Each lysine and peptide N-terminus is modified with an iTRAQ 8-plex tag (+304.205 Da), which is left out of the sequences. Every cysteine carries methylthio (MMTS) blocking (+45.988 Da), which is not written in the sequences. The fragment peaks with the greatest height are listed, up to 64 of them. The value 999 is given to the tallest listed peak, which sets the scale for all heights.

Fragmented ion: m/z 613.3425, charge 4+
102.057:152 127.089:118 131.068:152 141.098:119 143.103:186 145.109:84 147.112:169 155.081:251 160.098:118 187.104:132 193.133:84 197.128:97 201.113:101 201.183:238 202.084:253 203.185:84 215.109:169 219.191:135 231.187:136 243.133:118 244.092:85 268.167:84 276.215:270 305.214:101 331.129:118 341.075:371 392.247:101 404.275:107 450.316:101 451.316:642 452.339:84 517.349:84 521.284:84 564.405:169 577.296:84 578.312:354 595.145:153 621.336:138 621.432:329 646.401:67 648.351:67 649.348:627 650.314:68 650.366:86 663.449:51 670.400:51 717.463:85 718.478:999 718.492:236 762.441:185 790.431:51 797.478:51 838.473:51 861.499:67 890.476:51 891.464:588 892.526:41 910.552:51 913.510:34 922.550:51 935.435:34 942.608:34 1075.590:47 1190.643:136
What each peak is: 451.316 is y1 +K | 564.405 is y2 +L | 621.432 is y3 +G | 718.478 is y4 +P | 392.247 is b1 +S | 521.284 is b2 +E | 578.312 is b3 +G | 649.348 is b4 +A | 762.441 is b5 +L | 891.464 is b6 +E | 1075.590 is b8 +LA | 1190.643 is b9 +D | 942.608 is y6-H2O | 892.526 is y14-H2O²⁺ | 155.081 is int(PG) | 202.084 is int(SN) | 243.133 is int(LE) | 244.092 is int(NE) | 268.167 is int(LPG) | 331.129 is int(SNE) | 102.057 is imm. E | 305.214 is cleaved tag
Call: SEGALELADVSNELPGLK (prob. 0.99)
Formula: C93[13C]14H180N26[15N]2O36
Explained intensity: 54%
Cleavages seen: 12 of 17
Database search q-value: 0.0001
Precursor neutral mass: 2449.341 Da

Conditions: The sample was obtained from Homo sapiens. Experimental condition: strain: Calu-3; material: cells. Cleavage enzyme: trypsin. Instrument = TripleTOF 5600.